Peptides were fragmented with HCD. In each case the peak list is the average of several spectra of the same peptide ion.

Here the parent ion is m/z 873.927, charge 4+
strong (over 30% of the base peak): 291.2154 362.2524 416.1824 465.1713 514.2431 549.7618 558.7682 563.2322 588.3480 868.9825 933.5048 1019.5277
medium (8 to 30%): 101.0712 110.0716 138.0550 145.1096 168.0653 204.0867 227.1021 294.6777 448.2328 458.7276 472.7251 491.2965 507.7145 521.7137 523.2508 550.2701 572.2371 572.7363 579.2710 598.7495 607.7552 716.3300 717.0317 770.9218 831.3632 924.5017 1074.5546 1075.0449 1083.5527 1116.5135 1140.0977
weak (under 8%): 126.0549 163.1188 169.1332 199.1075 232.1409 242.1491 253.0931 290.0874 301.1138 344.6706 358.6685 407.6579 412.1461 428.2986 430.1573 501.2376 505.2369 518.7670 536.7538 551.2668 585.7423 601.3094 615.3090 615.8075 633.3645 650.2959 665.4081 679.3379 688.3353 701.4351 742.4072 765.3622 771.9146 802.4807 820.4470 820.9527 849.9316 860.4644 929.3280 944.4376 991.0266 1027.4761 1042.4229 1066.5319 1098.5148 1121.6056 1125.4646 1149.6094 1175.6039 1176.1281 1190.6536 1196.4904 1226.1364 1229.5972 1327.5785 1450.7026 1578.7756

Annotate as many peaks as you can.
291.2154 y1
362.2524 y2
491.2965 y3
588.3480 y4
294.6777 y4++
701.4351 y5
802.4807 y6
1190.6536 y9
742.4072 y11++
770.9218 y12++
868.9825 y14++
933.5048 y15++
991.0266 y16++
1019.5277 y17++
1083.5527 y18++
1140.0977 y19++
1226.1364 y21++
232.1409 b1
407.6579 b5++
929.3280 b6
465.1713 b6++
1042.4229 b7
521.7137 b7++
572.2371 b8++
607.7552 b9++
1327.5785 b10
860.4644 y14-NH3++
924.5017 y15-H2O++
1074.5546 y18-H2O++
1075.0449 y18-NH3++
448.2328 b3-H3PO4
579.2710 b4-H3PO4
358.6685 b5-H3PO4++
831.3632 b6-H3PO4
416.1824 b6-H3PO4++
944.4376 b7-H3PO4
472.7251 b7-H3PO4++
1125.4646 b8-H2O
523.2508 b8-H3PO4++
563.2322 b8-H2O++
1196.4904 b9-H2O
558.7682 b9-H3PO4++
598.7495 b9-H2O++
615.3090 b10-H3PO4++
679.3379 b11-H3PO4++
765.3622 b13-H3PO4++
199.1075 int(EP-CO)
227.1021 int(EP)
242.1491 int(IQ)
253.0931 int(HD)
301.1138 int(QGD)
430.1573 int(QGDE)
101.0712 imm(Q)
110.0716 imm(H)
145.1096 cleaved tag
572.7363 b8++ M+1
615.8075 b10-H3PO4++ M+1

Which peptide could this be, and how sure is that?
[+144.1021]-SFS[+79.9663]MHDLTAIQGDEPVGHRPYQTLPEAK[+144.1021]
Estimated probability: 0.90
Also possible: [+144.1021]-S[+79.9663]FSMHDLTAIQGDEPVGHRPYQTLPEAK[+144.1021], probability 0.05